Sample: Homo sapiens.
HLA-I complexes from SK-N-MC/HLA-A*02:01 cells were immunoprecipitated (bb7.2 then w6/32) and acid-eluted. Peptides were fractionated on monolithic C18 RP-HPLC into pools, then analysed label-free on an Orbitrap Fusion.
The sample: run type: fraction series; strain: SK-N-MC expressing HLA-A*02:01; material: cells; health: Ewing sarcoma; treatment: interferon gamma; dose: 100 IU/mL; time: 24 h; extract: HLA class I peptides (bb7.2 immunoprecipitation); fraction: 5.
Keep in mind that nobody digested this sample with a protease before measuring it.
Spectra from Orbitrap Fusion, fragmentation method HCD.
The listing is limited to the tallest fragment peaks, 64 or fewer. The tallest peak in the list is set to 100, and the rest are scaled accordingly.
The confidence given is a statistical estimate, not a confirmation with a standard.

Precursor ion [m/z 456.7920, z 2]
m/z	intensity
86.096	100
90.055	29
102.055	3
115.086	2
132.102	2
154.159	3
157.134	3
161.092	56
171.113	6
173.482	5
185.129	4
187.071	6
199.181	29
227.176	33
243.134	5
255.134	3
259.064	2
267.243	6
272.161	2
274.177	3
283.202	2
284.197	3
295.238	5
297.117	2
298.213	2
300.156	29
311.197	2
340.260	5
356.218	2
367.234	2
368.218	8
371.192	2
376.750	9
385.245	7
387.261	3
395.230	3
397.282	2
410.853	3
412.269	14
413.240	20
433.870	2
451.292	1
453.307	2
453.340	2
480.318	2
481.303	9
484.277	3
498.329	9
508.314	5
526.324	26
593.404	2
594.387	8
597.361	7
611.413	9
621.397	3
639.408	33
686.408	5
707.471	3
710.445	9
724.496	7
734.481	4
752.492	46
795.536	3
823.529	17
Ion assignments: y1 +A (90.055), y2 +A (161.092), y3 +L (274.177), y4 +L (387.261), b2 +GE (187.071), b3 +L (300.156), b4 +L (413.240), b5 +L (526.324), b6 +L (639.408), b7 +L (752.492), b8 +A (823.529), b4-H2O (395.230), b5-H2O (508.314), b6-H2O (621.397), b7-H2O (734.481), a3 (272.161), a4 (385.245), a5 (498.329), a6 (611.413), a7 (724.496), a8 (795.536), int(LA-CO) (157.134), int(LA) (185.129), int(LL-CO) (199.181), int(LL) (227.176), int(EL) (243.134), int(LLA) (298.213), int(LLL) (340.260), int(ELL) (356.218), int(LLLL) (453.340), Imm-L/I (86.096), Imm-E (102.055)
Possible peptides:
  GELLLLLAA: 75%
  LLLGELLAA: 15%
The evidence is split between these peptides.